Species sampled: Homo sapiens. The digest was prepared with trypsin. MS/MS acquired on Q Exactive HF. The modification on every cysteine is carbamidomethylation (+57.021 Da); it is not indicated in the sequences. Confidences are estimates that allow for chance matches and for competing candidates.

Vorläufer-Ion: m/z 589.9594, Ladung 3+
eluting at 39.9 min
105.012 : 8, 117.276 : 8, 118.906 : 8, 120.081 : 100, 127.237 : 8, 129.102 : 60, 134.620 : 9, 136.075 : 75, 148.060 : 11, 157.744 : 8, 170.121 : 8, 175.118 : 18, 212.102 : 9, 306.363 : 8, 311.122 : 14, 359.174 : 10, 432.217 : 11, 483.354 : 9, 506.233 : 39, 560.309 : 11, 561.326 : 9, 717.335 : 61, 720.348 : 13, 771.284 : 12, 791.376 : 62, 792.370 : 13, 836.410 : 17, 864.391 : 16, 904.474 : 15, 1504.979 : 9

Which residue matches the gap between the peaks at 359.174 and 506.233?
For a gap of 147.059, the match is phenylalanine (F), with residue mass 147.068.

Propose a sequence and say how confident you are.
RDSFPNFLACKQER
Match probability: 99%
Other contenders: none

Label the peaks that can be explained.
120.081	Imm-F
791.376	y6
717.335	b6
506.233	b4
175.118	y1
864.391	b7
904.474	y7
720.348	y5
432.217	y3
560.309	y4
359.174	b3
212.102	internal PN

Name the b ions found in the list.
b3, b4, b6 and b7.

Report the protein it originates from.
NADH dehydrogenase [ubiquinone] 1 beta subcomplex subunit 7 (NDUFB7, P17568), residues 71 to 84.

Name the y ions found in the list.
y1, y3, y4, y5, y6 and y7.

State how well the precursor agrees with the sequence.
From the calculated m/z, 589.9580, an error of +2.3 ppm follows.